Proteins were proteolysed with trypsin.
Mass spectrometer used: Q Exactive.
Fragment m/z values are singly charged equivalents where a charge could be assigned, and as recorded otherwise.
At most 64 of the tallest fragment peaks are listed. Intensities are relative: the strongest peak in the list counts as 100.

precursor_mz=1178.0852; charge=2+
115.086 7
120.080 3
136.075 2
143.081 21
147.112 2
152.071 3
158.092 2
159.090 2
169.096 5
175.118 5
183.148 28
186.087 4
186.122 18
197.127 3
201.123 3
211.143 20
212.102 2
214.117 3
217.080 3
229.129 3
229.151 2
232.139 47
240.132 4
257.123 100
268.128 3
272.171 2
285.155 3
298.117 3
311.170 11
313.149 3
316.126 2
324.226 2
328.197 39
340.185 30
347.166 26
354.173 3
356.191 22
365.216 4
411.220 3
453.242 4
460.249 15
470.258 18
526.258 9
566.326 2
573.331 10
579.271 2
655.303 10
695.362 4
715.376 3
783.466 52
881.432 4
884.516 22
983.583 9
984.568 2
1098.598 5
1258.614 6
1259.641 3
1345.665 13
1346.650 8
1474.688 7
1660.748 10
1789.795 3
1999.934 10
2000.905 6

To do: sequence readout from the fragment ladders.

The precursor appears at m/z 1178.0852 with charge 2+; its neutral mass is 2354.156 Da.

y fragments, read from the C-terminus, starting with one water and one proton (19.018):
y1 175.118: +156.100 = R
y2 232.139: +57.021 = G
y3 347.166: +115.027 = tentatively D
y4 460.249: +113.083 = L/I
y5 573.331: +113.082 = L/I
y7 783.466: +210.135 = a gap, perhaps L/I + P
y8 884.516: +101.050 = T
y9 983.583: +99.067 = V
y(n) 1345.665: +362.082 = a stretch that the mass alone does not identify
What is left from the last y ion to MH+: 1009.50 = a stretch that the mass alone does not identify

We read the b series from the N-terminus, starting from a proton (1.007):
b2 143.081: +142.074 = tentatively A + A
b3 257.123: +114.042 = N
b4 356.191: +99.068 = V
b5 453.242: +97.051 = P
b6 566.326: +113.084 = L/I
b7 695.362: +129.036 = E

Across the two ladders, b 695.362 to the complement of y 1345.665: 315.14 = a stretch that the mass alone does not identify

Sequence with mass gaps: <gap 142.074>NVPLE<gap 315.14><gap 362.082>VT<gap 210.135>LL<gap 115.027>GR. L stands for leucine or isoleucine, which have the same mass.

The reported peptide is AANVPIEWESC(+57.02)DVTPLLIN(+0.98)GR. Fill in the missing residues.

142.074 Da is AA, whose residues add up to 142.074.
315.14 Da is WE, whose residues add up to 315.122.
362.082 Da is SC(+57.02)D, whose residues add up to 362.090.
210.135 Da is PL, whose residues add up to 210.137.
115.027 Da is N(+0.98), whose residues add up to 115.027.
Calculated mass 2354.158 Da; observed 2354.156 Da.

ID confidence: near certain, 99%
Fragment assignments: b3+ = 257.123 | y7+ = 783.466 | y2+ = 232.139 | a4+ = 328.197 | internal PIE = 340.185 | internal PI-CO = 183.148 | y3+ = 347.166 | b4+ = 356.191 | y8+ = 884.516 | b2+ = 143.081 | internal PI = 211.143 | internal NV-CO = 186.122 | y4+ = 460.249 | y12+ = 1345.665 | internal NVP = 311.170 | internal PIEWE = 655.303 | y5+ = 573.331 | y9+ = 983.583 | a2+ = 115.086 | y1+ = 175.118 | internal AN = 186.087 | b7+ = 695.362 | b5+ = 453.242 | internal VT = 201.123 | internal NV = 214.117 | internal ANV = 285.155 | internal EW-H2O = 298.117 | internal VP = 197.127 | a3+ = 229.129 | internal ES = 217.080 | internal EW = 316.126 | y1-NH3+ = 158.092 | immonium W = 159.090 | internal PLL = 324.226 | b6+ = 566.326